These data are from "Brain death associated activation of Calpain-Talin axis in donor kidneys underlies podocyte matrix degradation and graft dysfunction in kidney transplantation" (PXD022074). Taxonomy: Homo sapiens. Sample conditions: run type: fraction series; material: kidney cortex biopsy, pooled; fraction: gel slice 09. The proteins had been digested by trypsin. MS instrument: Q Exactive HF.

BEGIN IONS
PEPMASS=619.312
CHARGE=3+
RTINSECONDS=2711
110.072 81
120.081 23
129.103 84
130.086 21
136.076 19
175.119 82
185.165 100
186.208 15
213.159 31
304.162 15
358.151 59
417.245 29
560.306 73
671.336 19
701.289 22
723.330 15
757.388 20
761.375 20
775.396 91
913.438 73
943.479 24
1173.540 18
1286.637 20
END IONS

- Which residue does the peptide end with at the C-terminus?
  Arginine, written R.

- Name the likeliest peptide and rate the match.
  1) IVYGHLDDPASQE[Methyl]IER (confidence 90%)

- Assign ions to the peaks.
  110.072 (imm(H)) | 136.076 (imm(Y)) | 175.119 (y(1)) | 185.165 (a(2)) | 213.159 (b(2)) | 304.162 (y(2)) | 358.151 (int YGH) | 417.245 (y(3)) | 560.306 (y(4)) | 671.336 (y(5)-NH3) | 757.388 (y(6)-H2O) | 775.396 (y(6)) | 913.438 (b(8)) | 943.479 (y(8)) | 1173.540 (y(10)) | 1286.637 (y(11))

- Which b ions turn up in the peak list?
  b2 and b8.

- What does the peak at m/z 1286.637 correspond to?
  That's y(11) at m/z 1286.637, in other words the last 11 residues (LDDPASQEIER), charge 1+.